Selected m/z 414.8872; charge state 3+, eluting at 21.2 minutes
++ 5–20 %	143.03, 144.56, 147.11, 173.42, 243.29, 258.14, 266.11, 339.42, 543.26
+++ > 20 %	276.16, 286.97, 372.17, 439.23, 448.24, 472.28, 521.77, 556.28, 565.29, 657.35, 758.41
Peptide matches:
#1 ISFHTGQPVEK	99%
Mods: none
Chemical formula: C56H87N15O17
Matched intensity: 74%
Protein: ATP-dependent Clp protease proteolytic subunit (clpP1, A0A0D8FVW7)
Taxon: Ferrimicrobium acidiphilum
Measured neutral mass: 1241.640 Da
Assigned peaks: {"y1": 147.11, "y2-H2O": 258.14, "y2": 276.16, "internal-SFH": 372.17, "y8-H2O^2": 439.23, "y8^2": 448.24, "y4": 472.28, "y9^2": 521.77, "y10-H2O^2": 556.28, "y10^2": 565.29, "y7": 758.41}

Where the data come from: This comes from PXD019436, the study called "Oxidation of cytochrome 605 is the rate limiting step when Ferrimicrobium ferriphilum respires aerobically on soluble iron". The biological source of the sample is Ferrimicrobium acidiphilum DSM 19497. Sample conditions: strain: DSM 19497; material: cells. Peptides were produced with trypsin as the protease. How were the spectra acquired? On Orbitrap Fusion, using HCD.